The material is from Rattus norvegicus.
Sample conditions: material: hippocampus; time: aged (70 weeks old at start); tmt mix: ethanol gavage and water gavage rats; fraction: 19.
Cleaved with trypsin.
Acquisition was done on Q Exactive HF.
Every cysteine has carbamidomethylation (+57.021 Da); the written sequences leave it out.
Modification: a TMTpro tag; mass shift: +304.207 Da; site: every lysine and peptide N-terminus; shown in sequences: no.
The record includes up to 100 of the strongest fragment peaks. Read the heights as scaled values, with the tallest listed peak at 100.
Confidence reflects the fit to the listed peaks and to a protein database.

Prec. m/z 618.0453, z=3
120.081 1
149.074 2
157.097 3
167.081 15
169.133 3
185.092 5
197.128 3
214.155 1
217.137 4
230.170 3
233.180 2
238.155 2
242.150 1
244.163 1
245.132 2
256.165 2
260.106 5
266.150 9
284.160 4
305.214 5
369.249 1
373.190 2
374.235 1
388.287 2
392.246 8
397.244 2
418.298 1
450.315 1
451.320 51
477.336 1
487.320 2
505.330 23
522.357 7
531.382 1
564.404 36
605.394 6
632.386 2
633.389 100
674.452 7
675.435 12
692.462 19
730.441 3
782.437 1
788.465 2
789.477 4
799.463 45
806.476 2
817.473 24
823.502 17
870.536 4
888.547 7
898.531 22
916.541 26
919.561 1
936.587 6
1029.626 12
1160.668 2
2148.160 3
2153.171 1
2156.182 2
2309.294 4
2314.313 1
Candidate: SLQPSVLMQLK
ID confidence: 0.99
Mods: only the fixed ones | Chemical formula: C71[13C]14H148N16[15N]4O22S | Monoisotopic mass: 1851.1149 Da | Mass error: -0.4 ppm | Intensity explained: 90% | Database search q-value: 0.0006 | Protein: COMM domain-containing protein 5 (Commd5, Q9ERR2) | Residues: 171-181 | Protein's organism: Rattus norvegicus | Residues whose order the peaks leave open: none
Peak identities: 157.097: PS-28 internal; 167.081: PS-18 internal; 185.092: PS internal; 214.155: LQ-28 internal; 217.137: LM-28 internal; 242.150: LQ internal; 245.132: LM internal; 260.106: MQ internal; 266.150: PSV-18 internal; 284.160: PSV internal; 305.214: cleaved tag; 373.190: LMQ internal; 392.246: b1; 397.244: PSVL internal; 451.320: y1; 477.336: a2; 487.320: b2-18; 505.330: b2; 564.404: y2; 605.394: a3; 633.389: b3; 674.452: y3-18; 675.435: y3-17; 692.462: y3; 730.441: b4; 789.477: a5; 799.463: b5-18; 806.476: y4-17; 817.473: b5; 823.502: y4; 888.547: a6; 898.531: b6-18; 916.541: b6; 919.561: y5-17; 936.587: y5; 1029.626: b7; 1160.668: b8